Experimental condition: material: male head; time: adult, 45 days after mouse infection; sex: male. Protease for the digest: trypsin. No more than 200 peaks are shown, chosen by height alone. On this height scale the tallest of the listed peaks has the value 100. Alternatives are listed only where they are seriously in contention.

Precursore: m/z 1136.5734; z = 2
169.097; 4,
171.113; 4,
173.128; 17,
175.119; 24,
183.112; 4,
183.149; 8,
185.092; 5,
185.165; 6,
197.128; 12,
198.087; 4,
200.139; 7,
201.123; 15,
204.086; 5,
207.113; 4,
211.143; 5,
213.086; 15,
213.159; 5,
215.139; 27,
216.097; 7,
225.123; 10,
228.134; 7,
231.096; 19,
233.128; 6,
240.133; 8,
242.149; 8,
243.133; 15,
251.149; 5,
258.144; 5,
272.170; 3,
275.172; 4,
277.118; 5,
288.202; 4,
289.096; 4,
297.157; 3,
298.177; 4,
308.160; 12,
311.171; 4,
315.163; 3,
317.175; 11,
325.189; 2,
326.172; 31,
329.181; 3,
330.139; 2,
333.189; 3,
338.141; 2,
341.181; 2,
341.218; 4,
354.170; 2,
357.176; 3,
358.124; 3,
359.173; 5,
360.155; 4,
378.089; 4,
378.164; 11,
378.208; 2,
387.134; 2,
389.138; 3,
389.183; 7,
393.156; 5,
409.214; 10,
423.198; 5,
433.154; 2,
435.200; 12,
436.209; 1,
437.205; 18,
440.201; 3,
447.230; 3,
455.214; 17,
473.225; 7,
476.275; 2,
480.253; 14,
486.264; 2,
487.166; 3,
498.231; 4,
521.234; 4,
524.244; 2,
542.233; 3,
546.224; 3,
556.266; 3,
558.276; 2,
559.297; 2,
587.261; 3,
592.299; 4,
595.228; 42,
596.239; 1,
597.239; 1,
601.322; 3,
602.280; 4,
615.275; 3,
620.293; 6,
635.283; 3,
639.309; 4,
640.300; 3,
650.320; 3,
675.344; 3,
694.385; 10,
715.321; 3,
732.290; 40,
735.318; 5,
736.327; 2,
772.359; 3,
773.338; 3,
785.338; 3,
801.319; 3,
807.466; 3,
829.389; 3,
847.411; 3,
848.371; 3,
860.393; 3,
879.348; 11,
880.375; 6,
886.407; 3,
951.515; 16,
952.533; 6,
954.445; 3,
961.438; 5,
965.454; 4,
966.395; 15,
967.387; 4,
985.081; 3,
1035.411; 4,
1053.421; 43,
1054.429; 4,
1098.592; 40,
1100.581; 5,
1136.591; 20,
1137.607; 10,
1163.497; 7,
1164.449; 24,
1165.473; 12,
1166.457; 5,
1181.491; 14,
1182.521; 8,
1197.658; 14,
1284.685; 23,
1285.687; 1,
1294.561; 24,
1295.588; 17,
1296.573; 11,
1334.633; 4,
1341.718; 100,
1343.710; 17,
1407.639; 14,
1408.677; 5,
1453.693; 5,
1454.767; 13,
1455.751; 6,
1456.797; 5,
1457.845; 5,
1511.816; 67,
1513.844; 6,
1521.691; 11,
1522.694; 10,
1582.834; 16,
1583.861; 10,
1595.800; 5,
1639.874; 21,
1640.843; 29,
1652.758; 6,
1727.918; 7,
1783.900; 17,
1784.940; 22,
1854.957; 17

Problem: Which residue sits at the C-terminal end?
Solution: R = arginine.

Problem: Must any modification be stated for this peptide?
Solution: Yes. Reportable: carbamidomethylation on C4.

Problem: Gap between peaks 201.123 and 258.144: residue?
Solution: Here the gap is 57.021, a match for glycine (G) with its residue mass of 57.021.

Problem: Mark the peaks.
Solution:
175.119  y1
409.214  y3
480.253  y4
694.385  y6
807.466  y7
951.515  y9
1098.592  y10
1197.658  y11
1284.685  y12
1341.718  y13
1511.816  y15
1582.834  y16
1639.874  y17
1783.900  y19
1854.957  y20
201.123  b2
258.144  b3
546.224  b6
183.112  b2-H2O
240.133  b3-H2O
173.128  a2
198.087  int(AGS-H2O)
216.097  int(AGS)
228.134  int(GIG)
242.149  int(AGI)
289.096  int(GC(+57.02)A)
315.163  int(GIGS)
1285.687  y12 M+1

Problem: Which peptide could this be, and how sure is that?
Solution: TVGC(+57.02)AGSGAGIGSVFGSLTLAYAR
How sure: 0.99

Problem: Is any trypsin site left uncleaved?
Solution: No site was missed.

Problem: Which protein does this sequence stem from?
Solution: ATPase protein 9 (A0A3Q0KBF1), residues 61 to 84.

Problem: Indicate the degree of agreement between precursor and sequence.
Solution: m/z calculated: 1136.5732. Resulting error: +0.2 ppm.

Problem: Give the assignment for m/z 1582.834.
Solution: The annotation at m/z 1582.834 is y16, which stands for the last 16 residues (AGIGSVFGSLTLAYAR), charge 1+.